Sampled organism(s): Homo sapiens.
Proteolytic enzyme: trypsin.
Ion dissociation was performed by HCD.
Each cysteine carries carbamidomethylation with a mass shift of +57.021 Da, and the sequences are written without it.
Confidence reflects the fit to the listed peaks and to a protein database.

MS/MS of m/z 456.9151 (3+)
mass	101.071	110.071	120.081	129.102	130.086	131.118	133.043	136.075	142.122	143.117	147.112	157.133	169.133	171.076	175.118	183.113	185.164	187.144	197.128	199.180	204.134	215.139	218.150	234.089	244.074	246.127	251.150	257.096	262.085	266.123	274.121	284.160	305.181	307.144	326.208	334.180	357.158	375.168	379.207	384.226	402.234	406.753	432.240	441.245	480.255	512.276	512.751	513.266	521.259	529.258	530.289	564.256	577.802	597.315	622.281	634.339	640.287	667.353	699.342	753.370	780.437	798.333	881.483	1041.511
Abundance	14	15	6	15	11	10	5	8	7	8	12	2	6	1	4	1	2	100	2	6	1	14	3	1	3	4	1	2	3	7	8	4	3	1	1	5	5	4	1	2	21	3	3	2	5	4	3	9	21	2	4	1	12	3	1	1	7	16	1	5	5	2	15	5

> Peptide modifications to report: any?
No, none to report.

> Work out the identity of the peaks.
a2 187.144
y4 402.234
y9^2 521.259
y6 667.353
y8 881.483
y1-H2O 129.102
immonium H 110.071
immonium Q 101.071
b2 215.139
y1 147.112
y10^2 577.802
y1-NH3 130.086
y5-NH3 513.266
internal IC 274.121
internal HQ 266.123
y7 780.437
internal ICT-H2O 357.158
y9 1041.511
internal TIHQ 480.255
y6^2 334.180
immonium C(cam) 133.043
internal ICT 375.168
internal IC-CO 246.127
y5 530.289
internal CT-H2O 244.074
internal CT 262.085
y2 218.150
y9-NH3^2 512.751
y3 305.181
y8-H2O^2 432.240
y8^2 441.245
y4-H2O 384.226
b2-H2O 197.128
internal IH 251.150
internal IHQ 379.207
y11^2 634.339
internal CT-CO 234.089

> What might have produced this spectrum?
TIICTIHQPSAK - very strong

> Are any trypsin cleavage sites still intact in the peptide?
None.

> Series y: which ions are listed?
y1, y2, y3, y4, y5, y6, y7, y8, y9, y10 and y11.

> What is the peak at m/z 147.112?
The ion y1 accounts for m/z 147.112: the last residue (K), charge 1+.

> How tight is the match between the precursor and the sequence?
Calc. m/z 456.9150, error +0.3 ppm.